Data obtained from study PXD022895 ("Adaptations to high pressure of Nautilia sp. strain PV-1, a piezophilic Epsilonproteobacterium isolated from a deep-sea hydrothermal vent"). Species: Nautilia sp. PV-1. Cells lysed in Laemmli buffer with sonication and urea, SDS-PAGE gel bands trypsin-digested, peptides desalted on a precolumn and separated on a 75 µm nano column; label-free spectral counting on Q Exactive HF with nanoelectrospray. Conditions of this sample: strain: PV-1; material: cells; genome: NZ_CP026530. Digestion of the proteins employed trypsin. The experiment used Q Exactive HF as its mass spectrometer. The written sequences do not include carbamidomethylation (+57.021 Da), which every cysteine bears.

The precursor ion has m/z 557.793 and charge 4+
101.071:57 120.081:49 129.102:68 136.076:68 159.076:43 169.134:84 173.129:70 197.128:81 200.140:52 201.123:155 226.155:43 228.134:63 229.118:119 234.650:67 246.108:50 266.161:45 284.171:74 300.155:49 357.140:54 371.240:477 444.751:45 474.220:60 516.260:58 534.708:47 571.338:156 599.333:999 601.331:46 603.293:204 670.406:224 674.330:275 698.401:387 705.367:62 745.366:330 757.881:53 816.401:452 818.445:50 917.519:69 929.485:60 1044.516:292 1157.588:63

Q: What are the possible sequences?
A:
1. TRIPMVQSGTIDIAAASMTHK (confidence 0.99)

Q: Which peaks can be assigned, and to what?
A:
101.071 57 Imm-Q
120.081 49 ?
129.102 68 y1-H2O
136.076 68 ?
159.076 43 internal GT
169.134 84 ?
173.129 70 ?
197.128 81 ?
200.140 52 internal VQ-CO
201.123 155 internal ID-CO
226.155 43 ?
228.134 63 internal VQ
229.118 119 internal ID
234.650 67 b4^2+
246.108 50 internal SGT
266.161 45 y2-H2O
284.171 74 y2
300.155 49 internal DIA
357.140 54 ?
371.240 477 b3
444.751 45 ?
474.220 60 ?
516.260 58 y4
534.708 47 ?
571.338 156 a5
599.333 999 b5
601.331 46 ?
603.293 204 y5
670.406 224 a6
674.330 275 y6
698.401 387 b6
705.367 62 ?
745.366 330 y7
757.881 53 ?
816.401 452 y8
818.445 50 ?
917.519 69 ?
929.485 60 y9
1044.516 292 y10
1157.588 63 y11

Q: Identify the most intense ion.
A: The annotation at m/z 599.333 is b5, which stands for the first 5 residues (TRIPM), charge 1+.

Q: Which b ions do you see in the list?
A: b3, b4, b5 and b6.

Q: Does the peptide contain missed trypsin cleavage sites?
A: n = 1; after R2.

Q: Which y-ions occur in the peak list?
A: y2, y4, y5, y6, y7, y8, y9, y10 and y11.